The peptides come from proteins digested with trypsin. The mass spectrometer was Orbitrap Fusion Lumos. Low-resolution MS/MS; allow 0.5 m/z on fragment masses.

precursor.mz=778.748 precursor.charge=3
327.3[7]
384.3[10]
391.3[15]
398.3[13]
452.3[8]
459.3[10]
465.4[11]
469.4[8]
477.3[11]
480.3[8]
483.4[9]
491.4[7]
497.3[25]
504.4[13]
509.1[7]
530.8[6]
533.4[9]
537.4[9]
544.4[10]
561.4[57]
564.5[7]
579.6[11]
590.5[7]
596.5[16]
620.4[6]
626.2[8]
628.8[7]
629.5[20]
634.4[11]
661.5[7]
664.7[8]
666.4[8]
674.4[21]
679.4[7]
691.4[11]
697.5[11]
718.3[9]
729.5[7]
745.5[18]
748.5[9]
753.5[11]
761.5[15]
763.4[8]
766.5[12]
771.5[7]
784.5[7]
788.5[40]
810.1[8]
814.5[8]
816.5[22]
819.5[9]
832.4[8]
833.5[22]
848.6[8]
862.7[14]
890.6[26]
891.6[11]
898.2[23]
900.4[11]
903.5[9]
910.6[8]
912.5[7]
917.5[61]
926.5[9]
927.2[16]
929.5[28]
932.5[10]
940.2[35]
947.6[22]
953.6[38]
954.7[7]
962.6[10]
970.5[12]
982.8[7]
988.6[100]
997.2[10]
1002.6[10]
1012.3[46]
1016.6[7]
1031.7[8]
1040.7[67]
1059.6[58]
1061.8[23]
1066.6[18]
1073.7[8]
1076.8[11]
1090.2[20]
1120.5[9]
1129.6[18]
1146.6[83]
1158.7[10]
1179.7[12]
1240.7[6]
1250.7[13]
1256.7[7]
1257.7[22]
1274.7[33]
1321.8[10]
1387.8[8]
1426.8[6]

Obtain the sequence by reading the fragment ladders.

A neutral mass of 2333.222 Da follows from the precursor at m/z 778.748 with charge 3+.

From the C-terminus, the y series, with water plus one proton (19.018) as its origin:
y? 391.3: +372.3 = a gap consistent with W + W
y? 504.4: +113.1 = L/I
y? 561.4: +57.0 = G
y? 674.4: +113.0 = L/I
y? 788.5: +114.1 = N
y? 917.5: +129.0 = E
y? 988.6: +71.1 = A
y? 1059.6: +71.0 = A
y? 1146.6: +87.0 = S
y? 1274.7: +128.1 = K/Q
y? 1387.8: +113.1 = L/I
Gap from the last y ion to MH+: 946.4 = a gap, left open

b series, read from the N-terminus, starting from a proton (1.007):
b? 398.3: +397.3 = a gap, left open
b? 497.3: +99.0 = V
b? 596.5: +99.2 = V
b? 697.5: +101.0 = T
b? 784.5: +87.0 = S
b? 947.6: +163.1 = Y

From these steps alone: [397.3 Da]VVTSYL(K/Q)SAAENLGL[372.3 Da]. Read L as L or I.

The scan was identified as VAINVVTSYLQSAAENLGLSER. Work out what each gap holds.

- VAIN: calculated 397.233, observed 397.3
- SER: calculated 372.176, observed 372.3
Its calculated mass is 2333.223 Da, and the precursor gives 2333.222.

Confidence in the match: 0.99
Ion assignments:
  988.6 y9
  1146.6 y11
  917.5 y8
  1059.6 y10
  561.4 y5
  788.5 y7
  1274.7 y12
  929.5 b9-H2O
  497.3 b5
  947.6 b9
  1257.7 y12-NH3 or b12-H2O
  674.4 y6
  1129.6 y11-NH3
  596.5 b6
  391.3 y3
  398.3 b4
  504.4 y4
  970.5 y9-H2O
  697.5 b7
  459.3 y8++
  819.5 y15++
  469.4 a5
  1387.8 y13
  1073.7 y20-H2O++
  910.6 y17-H2O++
  480.3 b5-NH3
  679.4 b7-H2O
  1256.7 y12-H2O
  771.5 y7-NH3
  784.5 b8